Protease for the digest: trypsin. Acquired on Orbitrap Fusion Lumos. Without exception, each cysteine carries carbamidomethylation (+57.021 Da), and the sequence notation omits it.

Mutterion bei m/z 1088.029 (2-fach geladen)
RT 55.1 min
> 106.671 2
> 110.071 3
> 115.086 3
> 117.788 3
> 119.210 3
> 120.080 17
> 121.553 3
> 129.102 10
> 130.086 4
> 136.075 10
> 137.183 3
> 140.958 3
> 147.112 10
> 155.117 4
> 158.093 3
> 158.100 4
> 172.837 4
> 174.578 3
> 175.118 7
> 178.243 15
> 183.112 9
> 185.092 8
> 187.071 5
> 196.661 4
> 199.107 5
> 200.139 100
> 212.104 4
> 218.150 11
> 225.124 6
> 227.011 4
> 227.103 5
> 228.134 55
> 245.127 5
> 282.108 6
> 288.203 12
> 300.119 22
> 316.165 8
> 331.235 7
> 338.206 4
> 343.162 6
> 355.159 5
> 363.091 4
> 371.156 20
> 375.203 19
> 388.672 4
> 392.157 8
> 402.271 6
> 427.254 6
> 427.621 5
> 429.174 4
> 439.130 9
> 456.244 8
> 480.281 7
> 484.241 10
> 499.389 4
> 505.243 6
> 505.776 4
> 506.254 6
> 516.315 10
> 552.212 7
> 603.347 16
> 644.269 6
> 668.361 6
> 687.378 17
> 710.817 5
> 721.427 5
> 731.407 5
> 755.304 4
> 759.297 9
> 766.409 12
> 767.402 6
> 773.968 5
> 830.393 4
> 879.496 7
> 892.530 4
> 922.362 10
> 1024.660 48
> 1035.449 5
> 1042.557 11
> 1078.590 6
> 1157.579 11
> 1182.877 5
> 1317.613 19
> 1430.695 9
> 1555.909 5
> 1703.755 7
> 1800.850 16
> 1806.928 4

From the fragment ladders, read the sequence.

The precursor, m/z 1088.029 with charge state 2+, has neutral mass 2174.043 Da.

y ions, from the C-terminus, starting at water plus a proton (19.018):
y1 147.112: +128.094 = K
y2 218.150: +71.038 = A
y3 331.235: +113.085 = L/I
y4 402.271: +71.036 = A
y5 516.315: +114.044 = N
y6 603.347: +87.032 = S
y7 766.409: +163.062 = Y
y8 879.496: +113.087 = L/I
y9 1042.557: +163.061 = Y
y10 1157.579: +115.022 = D
y11 1317.613: +160.034 = C(+57.02)
y12 1430.695: +113.082 = L/I
y ion 1800.850: +370.155 = residues left unassigned
MH+ - last y ion: 374.20 = residues left unassigned

b series (read from the N-terminus; start 1.007, a proton):
b2 228.134: +227.127 = a gap, perhaps A + R, or L/I + N, or Q + V
b3 375.203: +147.069 = F

Partial sequence: [gap 227.127]F[gap 370.155]LCDYLYSNALAK. Each L may be isoleucine.

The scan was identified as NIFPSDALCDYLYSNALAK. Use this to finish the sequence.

The gap of 227.127 is NI, calculated 227.127.
The gap of 370.155 is PSDA, calculated 370.149.
Whole peptide: calculated 2174.035 Da, measured 2174.043.

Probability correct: 0.99
Fragment ions: 120.080 (immonium F), 129.102 (y1-H2O), 130.086 (y1-NH3), 136.075 (immonium Y), 147.112 (y1), 185.092 (int(PS)), 187.071 (int(DA)), 200.139 (a2), 218.150 (y2), 228.134 (b2), 245.127 (int(FP)), 282.108 (int(PSD-H2O)), 300.119 (int(PSD)), 331.235 (y3), 371.156 (int(PSDA)), 375.203 (b3), 402.271 (y4), 439.130 (int(CDY)), 484.241 (int(PSDAL)), 516.315 (y5), 552.212 (int(LCDY)), 603.347 (y6), 644.269 (int(PSDALC)), 766.409 (y7), 879.496 (y8), 1042.557 (y9), 1157.579 (y10), 1317.613 (y11), 1430.695 (y12), 1800.850 (y16)